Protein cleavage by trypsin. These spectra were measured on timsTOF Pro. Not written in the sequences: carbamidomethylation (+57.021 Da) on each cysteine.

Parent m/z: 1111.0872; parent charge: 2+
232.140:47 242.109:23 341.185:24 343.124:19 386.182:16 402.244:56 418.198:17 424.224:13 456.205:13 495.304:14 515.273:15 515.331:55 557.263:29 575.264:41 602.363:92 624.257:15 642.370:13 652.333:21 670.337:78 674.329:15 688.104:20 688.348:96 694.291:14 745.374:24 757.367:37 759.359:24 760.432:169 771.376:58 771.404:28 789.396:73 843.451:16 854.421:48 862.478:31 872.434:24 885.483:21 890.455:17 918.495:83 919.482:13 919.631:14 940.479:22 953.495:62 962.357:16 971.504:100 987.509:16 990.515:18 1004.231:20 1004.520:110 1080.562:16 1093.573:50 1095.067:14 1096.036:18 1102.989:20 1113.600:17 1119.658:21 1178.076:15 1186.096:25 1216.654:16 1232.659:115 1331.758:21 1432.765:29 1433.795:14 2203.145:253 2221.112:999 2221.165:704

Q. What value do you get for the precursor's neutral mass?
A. With 1.00728 as the proton mass, (m/z − 1.00728) × 2 = 2220.160 Da.

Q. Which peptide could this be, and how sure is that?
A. TIDSSALTTVNLSGTGTSLGIGR
Conf.: very strong

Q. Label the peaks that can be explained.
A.
m/z 232.140: y2
m/z 402.244: y4
m/z 515.331: y5
m/z 557.263: b6-H2O
m/z 575.264: b6
m/z 602.363: y6
m/z 670.337: b7-H2O
m/z 688.348: b7
m/z 760.432: y8
m/z 771.376: b8-H2O
m/z 789.396: b8
m/z 872.434: b9-H2O
m/z 890.455: b9
m/z 918.495: y10
m/z 971.504: b10-H2O
m/z 987.509: y11-H2O
m/z 1216.654: b12
m/z 1232.659: y13
m/z 1432.765: y15
m/z 2221.165: p

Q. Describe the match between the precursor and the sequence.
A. The error is 0.0 ppm relative to the theoretical m/z of 1111.0872.

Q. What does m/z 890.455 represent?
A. At m/z 890.455 the ion is b9, which denotes the first 9 residues (TIDSSALTT), charge 1+.

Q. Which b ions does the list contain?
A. b6, b7, b8, b9 and b12.